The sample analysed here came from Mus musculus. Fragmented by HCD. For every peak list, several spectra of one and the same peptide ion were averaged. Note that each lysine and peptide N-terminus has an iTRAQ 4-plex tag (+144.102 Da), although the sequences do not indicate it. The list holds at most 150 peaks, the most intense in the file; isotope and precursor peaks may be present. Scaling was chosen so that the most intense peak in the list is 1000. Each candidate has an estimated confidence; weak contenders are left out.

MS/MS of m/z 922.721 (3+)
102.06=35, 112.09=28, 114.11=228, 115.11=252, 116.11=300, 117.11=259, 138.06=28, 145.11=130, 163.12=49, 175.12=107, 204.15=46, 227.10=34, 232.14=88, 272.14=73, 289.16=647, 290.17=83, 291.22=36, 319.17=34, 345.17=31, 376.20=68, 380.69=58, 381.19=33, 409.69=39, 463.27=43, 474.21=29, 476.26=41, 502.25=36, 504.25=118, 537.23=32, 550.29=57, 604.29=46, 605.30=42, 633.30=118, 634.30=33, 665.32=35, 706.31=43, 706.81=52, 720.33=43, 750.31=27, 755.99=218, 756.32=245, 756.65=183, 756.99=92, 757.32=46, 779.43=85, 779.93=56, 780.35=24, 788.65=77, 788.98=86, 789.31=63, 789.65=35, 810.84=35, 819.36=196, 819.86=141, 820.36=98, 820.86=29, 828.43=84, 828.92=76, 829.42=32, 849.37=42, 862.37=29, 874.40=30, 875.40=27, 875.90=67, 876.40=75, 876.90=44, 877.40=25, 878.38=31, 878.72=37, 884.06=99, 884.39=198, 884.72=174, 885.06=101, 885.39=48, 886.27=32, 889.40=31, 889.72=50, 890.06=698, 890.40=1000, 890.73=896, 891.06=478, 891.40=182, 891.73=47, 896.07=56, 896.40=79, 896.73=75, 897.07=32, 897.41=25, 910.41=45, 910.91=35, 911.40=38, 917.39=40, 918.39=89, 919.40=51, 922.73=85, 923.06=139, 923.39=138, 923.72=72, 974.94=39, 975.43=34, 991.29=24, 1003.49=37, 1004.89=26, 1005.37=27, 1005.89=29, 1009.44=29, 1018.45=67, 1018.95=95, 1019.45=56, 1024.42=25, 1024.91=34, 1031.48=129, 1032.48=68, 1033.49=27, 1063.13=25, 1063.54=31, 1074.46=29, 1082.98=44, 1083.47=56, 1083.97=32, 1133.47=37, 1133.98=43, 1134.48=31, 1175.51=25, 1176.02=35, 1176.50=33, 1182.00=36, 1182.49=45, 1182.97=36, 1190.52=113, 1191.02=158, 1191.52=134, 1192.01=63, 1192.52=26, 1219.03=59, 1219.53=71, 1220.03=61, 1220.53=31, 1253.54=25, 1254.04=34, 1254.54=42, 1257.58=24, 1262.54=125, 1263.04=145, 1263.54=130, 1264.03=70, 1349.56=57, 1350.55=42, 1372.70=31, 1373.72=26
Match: SSGQESES[Phospho]IPEYTAEEEREDNR [0.99]
PTMs: phosphorylation on S8
Chemical formula: C105[13C]3H169N31[15N]O51P
Protein match: Protein prune homolog 2 (Prune2, Q52KR3)
Location: 2843-2864
Order not fixed by the main ion series: P10-E11, Y12-E15, R18-D20
Fragment matches:
ion	m/z
y1+	175.12
y2+	289.16
y5++	345.17
y6++	409.69
y7++	474.21
y11++	706.31
y13++	819.36
y14++	875.90
b1+	232.14
b2+	319.17
b3+	376.20
b4+	504.25
b5+	633.30
b6+	720.33
b7+	849.37
y2-NH3+	272.14
y13-NH3++	810.84
y15-H3PO4++	910.41
y16-H3PO4++	974.94
y17-H3PO4++	1018.45
y18-H3PO4++	1082.98
y20-H3PO4++	1175.51
y21-H3PO4++	1219.03
b8-H3PO4+	918.39
b9-H3PO4+	1031.48
b11-H3PO4+	1257.58
b20-H3PO4++	1190.52
a1+	204.15
a4+	476.26
a5+	605.30
precursor-H3PO4+++	890.06
precursor+++	922.73
int(PE)	227.10
Imm-E	102.06
Imm-R-NH3	112.09
whole tag	145.11
tag reporter	114.11
tag reporter	115.11
tag reporter	116.11
tag reporter	117.11
y2+ isotope	290.17
b5+ isotope	634.30
y11++ isotope	706.81
y13++ isotope	819.86
y13++ 2nd isotope	820.36
y13++ 3rd isotope	820.86
y14++ isotope	876.40
y14++ 2nd isotope	876.90
y14++ 3rd isotope	877.40
precursor-H3PO4+++ isotope	890.40
precursor-H3PO4+++ 2nd isotope	890.73
precursor-H3PO4+++ 3rd isotope	891.06
y15-H3PO4++ isotope	910.91
y15-H3PO4++ 2nd isotope	911.40
b8-H3PO4+ isotope	919.40
precursor+++ isotope	923.06
precursor+++ 2nd isotope	923.39
precursor+++ 3rd isotope	923.72
y16-H3PO4++ isotope	975.43
y17-H3PO4++ isotope	1018.95
y17-H3PO4++ 2nd isotope	1019.45
b9-H3PO4+ isotope	1032.48
b9-H3PO4+ 2nd isotope	1033.49
y18-H3PO4++ isotope	1083.47
y18-H3PO4++ 2nd isotope	1083.97
y20-H3PO4++ isotope	1176.02
y20-H3PO4++ 2nd isotope	1176.50
b20-H3PO4++ isotope	1191.02
b20-H3PO4++ 2nd isotope	1191.52
b20-H3PO4++ 3rd isotope	1192.01
y21-H3PO4++ isotope	1219.53
y21-H3PO4++ 2nd isotope	1220.03
y21-H3PO4++ 3rd isotope	1220.53